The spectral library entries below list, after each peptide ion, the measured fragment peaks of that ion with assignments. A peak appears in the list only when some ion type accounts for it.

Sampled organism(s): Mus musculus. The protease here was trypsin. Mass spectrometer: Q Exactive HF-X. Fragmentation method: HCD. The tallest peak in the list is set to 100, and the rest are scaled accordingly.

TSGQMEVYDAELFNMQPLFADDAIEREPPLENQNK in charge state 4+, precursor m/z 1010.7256
1098.552, 100 y19++; 1154.070, 19 y20-NH3++; 1211.488, 19 b11+; 993.483, 19 y17++; 1162.570, 16 y20++; 939.487, 15 y8+; 733.318, 11 b7+; 1285.122, 11 y22++; 1324.583, 11 b12+; 919.947, 10 y16++
769.392, 9 y13++; 1350.167, 8 y23-NH3++; 634.244, 7 b6+; 732.705, 7 y19+++; 503.260, 6 y4+; 374.165, 6 b4+; 884.432, 5 y15++; 826.920, 5 y14++; 1537.796, 5 y13+; 896.373, 5 b8+
505.206, 4 b5+; 375.204, 4 int. LFN; 715.301, 4 b7-H2O+; 1652.805, 4 y14+; 632.287, 4 y5+; 316.113, 3 int. DAE; 1471.662, 3 b13+; 616.241, 3 b6-H2O+; 479.177, 3 int. YDAE; 358.212, 3 int. PLF
393.160, 3 int. FNM; 279.098, 3 int. YD; 487.193, 3 b5-H2O+; 1453.646, 2 b13-H2O+; 544.280, 2 int. PLFAD; 1767.840, 2 y15+; 1838.887, 2 y16+; 1406.683, 2 y24-NH3++; 470.250, 2 y8++
Confidence in the match: 99%

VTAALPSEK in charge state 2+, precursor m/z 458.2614
86.097, 100 imm L/I; 72.081, 48 imm V; 70.066, 46 imm P; 129.102, 45 y1-H2O+; 84.045, 43 imm E-H2O; 102.055, 27 imm E; 84.081, 24 imm K-NH3; 173.129, 22 a2+; 460.241, 18 y4+; 201.123, 13 b2+
74.061, 12 imm T; 715.394, 8 y7+; 573.327, 5 y5+; 644.365, 4 y6+; 816.444, 3 y8+
Confidence in the match: 99%